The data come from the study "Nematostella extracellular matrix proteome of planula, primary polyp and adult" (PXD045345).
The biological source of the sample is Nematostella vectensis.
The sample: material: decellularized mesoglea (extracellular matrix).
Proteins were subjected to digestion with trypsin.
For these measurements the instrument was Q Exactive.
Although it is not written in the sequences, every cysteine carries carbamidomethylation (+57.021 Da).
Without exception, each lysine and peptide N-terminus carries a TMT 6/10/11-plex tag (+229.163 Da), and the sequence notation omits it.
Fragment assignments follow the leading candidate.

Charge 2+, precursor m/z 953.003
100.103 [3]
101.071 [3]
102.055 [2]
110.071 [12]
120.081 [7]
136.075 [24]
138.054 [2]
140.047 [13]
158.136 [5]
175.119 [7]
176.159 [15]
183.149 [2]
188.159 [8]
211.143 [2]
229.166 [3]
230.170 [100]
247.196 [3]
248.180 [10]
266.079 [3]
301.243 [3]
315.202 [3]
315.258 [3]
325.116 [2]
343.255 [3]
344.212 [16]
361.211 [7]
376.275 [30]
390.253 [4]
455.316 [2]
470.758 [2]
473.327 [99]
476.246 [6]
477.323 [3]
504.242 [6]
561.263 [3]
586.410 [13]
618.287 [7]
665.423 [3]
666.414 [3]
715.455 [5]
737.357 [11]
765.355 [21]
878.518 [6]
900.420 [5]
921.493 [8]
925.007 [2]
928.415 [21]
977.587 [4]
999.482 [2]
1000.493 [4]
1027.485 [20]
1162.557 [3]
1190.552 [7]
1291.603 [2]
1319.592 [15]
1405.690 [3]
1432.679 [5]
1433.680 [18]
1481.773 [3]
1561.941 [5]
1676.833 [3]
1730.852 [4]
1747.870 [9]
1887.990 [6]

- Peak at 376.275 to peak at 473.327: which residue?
  Between the peaks lies a gap of 97.052, matching proline (P), for which the residue mass is 97.053.

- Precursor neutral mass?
  1903.991 Da, calculated as (m/z − 1.00728) × 2.

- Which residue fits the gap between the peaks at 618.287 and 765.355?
  The spacing comes out at 147.068. That corresponds to phenylalanine (F), residue mass 147.068.

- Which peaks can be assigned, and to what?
  376.275 = y1, 473.327 = y2, 586.410 = y3, 715.455 = y4, 878.518 = y5, 977.587 = y6, 344.212 = b1, 504.242 = b2, 561.263 = b3, 618.287 = b4, 765.355 = b5, 928.415 = b6, 1027.485 = b7, 1190.552 = b8, 1319.592 = b9, 1432.679 = b10, 455.316 = y2-H2O, 476.246 = a2, 737.357 = a5, 900.420 = a6, 1162.557 = a8, 1291.603 = a9, 183.149 = internal-LP-CO, 211.143 = internal-LP, 120.081 = F immonium, 136.075 = Y immonium, 230.170 = tag ion

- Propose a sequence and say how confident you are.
  NCGGFYVYQ[Deamidated]LPK, very high

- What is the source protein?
  Cadherin domain-containing protein (NEMVEDRAFT_v1g207195, A7S5P0), residues 141 to 152 (shared; other genes: 15).

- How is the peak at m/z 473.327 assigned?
  The ion y2 gives the peak at m/z 473.327; it corresponds to the last 2 residues (PK), charge 1+.

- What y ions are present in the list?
  y1, y2, y3, y4, y5 and y6.